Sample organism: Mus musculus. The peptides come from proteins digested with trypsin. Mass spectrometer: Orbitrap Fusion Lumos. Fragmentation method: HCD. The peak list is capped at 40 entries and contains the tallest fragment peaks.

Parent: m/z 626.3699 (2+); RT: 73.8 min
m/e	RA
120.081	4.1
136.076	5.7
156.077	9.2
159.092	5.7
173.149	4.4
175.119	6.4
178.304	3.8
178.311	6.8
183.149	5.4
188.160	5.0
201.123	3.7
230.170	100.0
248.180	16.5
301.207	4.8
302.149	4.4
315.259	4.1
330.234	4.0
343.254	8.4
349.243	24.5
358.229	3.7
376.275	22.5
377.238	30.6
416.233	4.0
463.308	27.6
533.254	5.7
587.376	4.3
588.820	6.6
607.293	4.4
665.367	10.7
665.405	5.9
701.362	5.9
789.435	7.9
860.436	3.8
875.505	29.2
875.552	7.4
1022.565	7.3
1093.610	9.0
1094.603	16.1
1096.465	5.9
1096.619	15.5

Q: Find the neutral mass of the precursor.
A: 1250.725 Da, i.e. (m/z − 1.00728) × 2.

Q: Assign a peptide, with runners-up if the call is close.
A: [+229.1629]-FPLSDSK[+229.1629], fairly high

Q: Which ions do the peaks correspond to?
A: 376.275 = y1, 463.308 = y2, 665.367 = y4, 875.505 = y6, 377.238 = b1, 587.376 = b3, 789.435 = b5, 349.243 = a1, 120.081 = Imm-F, 230.170 = intact tag

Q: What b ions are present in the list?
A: b1, b3 and b5.

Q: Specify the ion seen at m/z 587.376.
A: The m/z 587.376 peak is b3, meaning the first 3 residues (FPL), charge 1+.